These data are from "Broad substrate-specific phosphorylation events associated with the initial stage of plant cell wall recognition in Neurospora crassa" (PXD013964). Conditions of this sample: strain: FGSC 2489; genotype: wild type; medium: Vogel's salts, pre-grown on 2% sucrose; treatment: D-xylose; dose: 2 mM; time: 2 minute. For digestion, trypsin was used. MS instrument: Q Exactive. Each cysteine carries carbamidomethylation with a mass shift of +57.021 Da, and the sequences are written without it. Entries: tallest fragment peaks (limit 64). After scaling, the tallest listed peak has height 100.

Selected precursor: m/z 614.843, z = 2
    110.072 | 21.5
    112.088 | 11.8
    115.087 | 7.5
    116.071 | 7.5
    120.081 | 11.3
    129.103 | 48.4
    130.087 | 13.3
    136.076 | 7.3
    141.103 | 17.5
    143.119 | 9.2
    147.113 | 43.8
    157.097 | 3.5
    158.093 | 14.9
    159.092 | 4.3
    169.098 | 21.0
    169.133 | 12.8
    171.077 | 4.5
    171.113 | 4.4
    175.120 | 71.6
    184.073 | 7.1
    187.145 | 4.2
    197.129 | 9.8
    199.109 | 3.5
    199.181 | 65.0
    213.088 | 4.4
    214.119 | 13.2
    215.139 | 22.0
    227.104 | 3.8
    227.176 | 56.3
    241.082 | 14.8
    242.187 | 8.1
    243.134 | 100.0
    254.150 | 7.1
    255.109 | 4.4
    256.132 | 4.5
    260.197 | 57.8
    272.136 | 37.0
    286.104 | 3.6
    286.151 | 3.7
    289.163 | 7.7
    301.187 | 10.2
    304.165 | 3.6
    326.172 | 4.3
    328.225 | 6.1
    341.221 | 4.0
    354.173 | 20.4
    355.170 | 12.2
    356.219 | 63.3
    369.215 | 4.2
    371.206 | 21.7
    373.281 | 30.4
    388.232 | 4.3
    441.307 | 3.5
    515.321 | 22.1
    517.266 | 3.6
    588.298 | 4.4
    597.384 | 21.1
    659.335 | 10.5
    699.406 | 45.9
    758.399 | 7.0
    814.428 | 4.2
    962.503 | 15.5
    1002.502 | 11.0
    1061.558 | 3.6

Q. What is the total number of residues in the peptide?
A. Residues: 12.

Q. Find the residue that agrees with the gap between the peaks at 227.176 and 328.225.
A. Peak-to-peak difference 101.049; matches threonine (T), residue mass 101.048.

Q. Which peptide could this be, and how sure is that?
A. LLTSDPSPSALK
Confidence in the match: secure

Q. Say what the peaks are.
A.
| m/z | ion |
|---|---|
| 199.181 | a2 |
| 260.197 | y2 |
| 227.176 | b2 |
| 129.103 | y1-H2O |
| 699.406 | y7 |
| 147.113 | y1 |
| 515.321 | y5 |
| 130.087 | y1-NH3 |
| 1002.502 | y10 |
| 242.187 | y2-H2O |
| 328.225 | b3 |
| 256.132 | int(PSA) |
| 814.428 | y8 |
| 369.215 | int(PSAL) |

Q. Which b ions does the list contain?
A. b2 and b3.

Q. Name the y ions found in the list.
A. y1, y2, y5, y7, y8 and y10.

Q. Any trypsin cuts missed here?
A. Zero missed sites.

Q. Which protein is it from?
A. Golgi SNAP receptor complex member 1 (NCU02706, Q7SH23), residues 73 to 84.